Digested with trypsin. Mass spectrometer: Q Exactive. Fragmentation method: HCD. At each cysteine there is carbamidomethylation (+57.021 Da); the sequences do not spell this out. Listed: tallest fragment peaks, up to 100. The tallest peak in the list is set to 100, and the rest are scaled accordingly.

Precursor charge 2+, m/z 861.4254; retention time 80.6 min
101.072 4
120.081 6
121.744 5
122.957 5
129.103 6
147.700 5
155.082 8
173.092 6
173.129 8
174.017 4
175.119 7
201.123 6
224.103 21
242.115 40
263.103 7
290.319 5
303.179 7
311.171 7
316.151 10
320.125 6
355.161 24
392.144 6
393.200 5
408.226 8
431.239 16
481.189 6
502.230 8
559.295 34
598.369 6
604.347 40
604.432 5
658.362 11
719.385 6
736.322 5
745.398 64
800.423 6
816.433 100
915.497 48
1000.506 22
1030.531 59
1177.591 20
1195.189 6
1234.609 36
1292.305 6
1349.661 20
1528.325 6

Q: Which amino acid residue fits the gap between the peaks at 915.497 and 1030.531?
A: The residue matching the gap of 115.034 is aspartate (D), residue mass 115.027.

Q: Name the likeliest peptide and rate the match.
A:
1. ATSLDGFDVASVQQQR: very high

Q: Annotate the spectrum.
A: 101.072: immonium Q | 120.081: immonium F | 155.082: b(2)-H2O | 173.092: b(2) | 173.129: int. SL-CO | 175.119: y(1) | 201.123: int. SL | 242.115: b(3)-H2O | 263.103: int. FD | 303.179: y(2) | 316.151: int. SLD | 320.125: int. DGF | 431.239: y(3) | 559.295: y(4) | 658.362: y(5) | 745.398: y(6) | 816.433: y(7) | 915.497: y(8) | 1030.531: y(9) | 1177.591: y(10) | 1234.609: y(11) | 1349.661: y(12)

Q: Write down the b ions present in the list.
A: b2.

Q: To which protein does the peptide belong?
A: Perilipin-3 (PLIN3, O60664), residues 215 to 230.

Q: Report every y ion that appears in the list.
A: y1, y2, y3, y4, y5, y6, y7, y8, y9, y10, y11 and y12.

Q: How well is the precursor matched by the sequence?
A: The calculated m/z comes out at 861.4263, for an error of -1.0 ppm.